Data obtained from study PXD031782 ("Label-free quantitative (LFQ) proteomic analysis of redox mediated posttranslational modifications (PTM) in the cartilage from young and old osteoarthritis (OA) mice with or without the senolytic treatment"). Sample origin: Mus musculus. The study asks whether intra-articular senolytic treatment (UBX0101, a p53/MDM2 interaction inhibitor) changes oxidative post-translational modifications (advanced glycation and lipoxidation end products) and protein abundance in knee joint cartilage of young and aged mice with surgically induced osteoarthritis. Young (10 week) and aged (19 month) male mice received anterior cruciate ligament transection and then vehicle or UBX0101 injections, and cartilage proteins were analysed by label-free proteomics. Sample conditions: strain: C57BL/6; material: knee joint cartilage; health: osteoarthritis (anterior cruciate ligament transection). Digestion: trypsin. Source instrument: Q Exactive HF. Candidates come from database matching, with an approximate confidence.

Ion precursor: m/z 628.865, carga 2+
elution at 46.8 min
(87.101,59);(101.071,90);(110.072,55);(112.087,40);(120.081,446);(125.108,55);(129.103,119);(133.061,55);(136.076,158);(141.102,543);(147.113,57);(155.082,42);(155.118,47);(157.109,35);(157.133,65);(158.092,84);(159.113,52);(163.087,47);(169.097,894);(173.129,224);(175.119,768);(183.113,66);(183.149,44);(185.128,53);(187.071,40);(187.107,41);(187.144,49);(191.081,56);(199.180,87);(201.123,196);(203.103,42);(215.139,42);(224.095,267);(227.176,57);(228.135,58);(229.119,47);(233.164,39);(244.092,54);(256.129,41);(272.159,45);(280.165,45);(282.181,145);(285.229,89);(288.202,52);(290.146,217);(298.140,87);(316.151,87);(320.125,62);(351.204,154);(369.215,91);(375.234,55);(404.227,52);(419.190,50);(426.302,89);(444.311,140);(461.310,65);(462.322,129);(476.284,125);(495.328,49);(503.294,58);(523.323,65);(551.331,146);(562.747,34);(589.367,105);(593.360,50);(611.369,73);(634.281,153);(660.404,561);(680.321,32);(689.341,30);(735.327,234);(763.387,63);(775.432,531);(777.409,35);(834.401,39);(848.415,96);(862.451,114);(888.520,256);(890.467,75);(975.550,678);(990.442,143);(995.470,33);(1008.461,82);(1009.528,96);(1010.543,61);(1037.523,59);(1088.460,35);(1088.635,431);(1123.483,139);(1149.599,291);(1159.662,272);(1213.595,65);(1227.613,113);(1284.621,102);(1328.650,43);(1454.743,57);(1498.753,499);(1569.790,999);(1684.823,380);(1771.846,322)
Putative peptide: PALSLDAITSLR
Probability correct: 0.99
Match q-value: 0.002
Species: Mus musculus
Residues whose order the peaks leave open: none
Fragment ions: imm R-NH3 (112.087) | a2 (141.102) | y1-H2O (157.109) | y1-NH3 (158.092) | b2 (169.097) | y1 (175.119) | int(ALS) (272.159) | b3 (282.181) | y2 (288.202) | int(SLD-H2O) (298.140) | int(SLD) (316.151) | b4-H2O (351.204) | b4 (369.215) | y3 (375.234) | y4 (476.284) | y5 (589.367) | y6 (660.404) | y7 (775.432) | y8 (888.520) | y9 (975.550) | y10 (1088.635) | y11 (1159.662)